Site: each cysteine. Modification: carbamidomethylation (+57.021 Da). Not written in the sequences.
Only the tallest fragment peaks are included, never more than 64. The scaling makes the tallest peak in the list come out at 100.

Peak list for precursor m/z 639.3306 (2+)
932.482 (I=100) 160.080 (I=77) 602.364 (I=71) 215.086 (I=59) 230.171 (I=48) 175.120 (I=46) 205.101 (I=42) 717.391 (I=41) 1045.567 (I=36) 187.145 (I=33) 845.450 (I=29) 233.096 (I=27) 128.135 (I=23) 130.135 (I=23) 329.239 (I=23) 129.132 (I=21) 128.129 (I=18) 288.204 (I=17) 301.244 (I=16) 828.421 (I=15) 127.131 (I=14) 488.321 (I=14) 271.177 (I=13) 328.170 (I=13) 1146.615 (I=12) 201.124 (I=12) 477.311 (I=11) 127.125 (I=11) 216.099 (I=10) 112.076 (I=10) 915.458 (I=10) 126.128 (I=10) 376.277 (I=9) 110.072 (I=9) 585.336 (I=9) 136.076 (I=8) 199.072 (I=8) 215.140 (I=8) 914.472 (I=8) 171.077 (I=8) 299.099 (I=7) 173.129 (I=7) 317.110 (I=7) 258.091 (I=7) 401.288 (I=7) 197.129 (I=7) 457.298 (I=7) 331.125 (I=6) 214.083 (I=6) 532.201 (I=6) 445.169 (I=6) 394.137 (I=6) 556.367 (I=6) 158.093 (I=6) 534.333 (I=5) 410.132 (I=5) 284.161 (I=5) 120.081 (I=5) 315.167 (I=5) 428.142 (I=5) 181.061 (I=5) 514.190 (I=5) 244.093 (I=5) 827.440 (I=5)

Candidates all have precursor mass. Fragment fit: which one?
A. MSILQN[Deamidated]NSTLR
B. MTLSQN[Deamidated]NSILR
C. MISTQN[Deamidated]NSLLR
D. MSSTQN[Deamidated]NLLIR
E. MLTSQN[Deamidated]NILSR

Candidate B.

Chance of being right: 98%
Interpreted peaks:
y(8): 932.48
y(5): 602.36
b(2)-H2O: 215.09
y(1): 175.12
a(2): 205.10
y(6): 717.39
y(9): 1045.57
internal-TL-CO: 187.15
y(7): 845.45
b(2): 233.10
y(2): 288.20
y(7)-NH3: 828.42
y(4): 488.32
y(2)-NH3: 271.18
b(3)-H2O: 328.17
y(10): 1146.62
internal-LS: 201.12
internal-SQ: 216.10
y(8)-NH3: 915.46
y(5)-NH3: 585.34
internal-TL: 215.14
y(8)-H2O: 914.47
internal-N[Deamidated]NS-H2O: 299.10
internal-LS-CO: 173.13
internal-N[Deamidated]NS: 317.11
y(3): 401.29
internal-TL-H2O: 197.13
internal-SQN[Deamidated]: 331.13
internal-SQN[Deamidated]N: 445.17
y(1)-NH3: 158.09
internal-NSI: 315.17
internal-QN[Deamidated]: 244.09
y(7)-H2O: 827.44